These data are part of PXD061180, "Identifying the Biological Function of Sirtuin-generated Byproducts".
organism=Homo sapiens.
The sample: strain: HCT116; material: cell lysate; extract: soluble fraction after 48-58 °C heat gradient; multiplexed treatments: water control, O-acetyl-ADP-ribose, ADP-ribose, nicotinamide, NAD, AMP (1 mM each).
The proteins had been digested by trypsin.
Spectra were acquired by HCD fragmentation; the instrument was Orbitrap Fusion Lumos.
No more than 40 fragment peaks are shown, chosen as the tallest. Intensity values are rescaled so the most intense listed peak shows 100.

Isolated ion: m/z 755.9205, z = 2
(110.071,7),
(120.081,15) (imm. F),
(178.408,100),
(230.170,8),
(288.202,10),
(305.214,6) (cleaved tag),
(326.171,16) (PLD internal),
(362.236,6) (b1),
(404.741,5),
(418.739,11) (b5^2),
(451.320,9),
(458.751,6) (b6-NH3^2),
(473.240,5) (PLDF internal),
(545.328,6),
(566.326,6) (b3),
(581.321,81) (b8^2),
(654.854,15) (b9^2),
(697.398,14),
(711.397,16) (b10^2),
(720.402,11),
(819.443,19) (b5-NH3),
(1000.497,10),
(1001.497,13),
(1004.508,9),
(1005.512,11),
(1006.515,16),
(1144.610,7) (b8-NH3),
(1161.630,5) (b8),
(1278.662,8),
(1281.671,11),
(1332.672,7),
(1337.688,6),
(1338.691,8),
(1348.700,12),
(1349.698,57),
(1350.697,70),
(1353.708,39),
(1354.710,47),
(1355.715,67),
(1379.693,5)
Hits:
* [TMTpro]-GGFNRPLDFIA (prob. 0.99)
Modifications: a TMTpro tag on the N-terminus | Chemical formula: C64[13C]7H108N16[15N]2O18 | Share of listed intensity explained: 27% | Bond coverage: 6 of 10 | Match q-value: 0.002 | Protein: U4/U6.U5 small nuclear ribonucleoprotein 27 kDa protein (SNRNP27, Q8WVK2) | Measured neutral mass: 1509.826 Da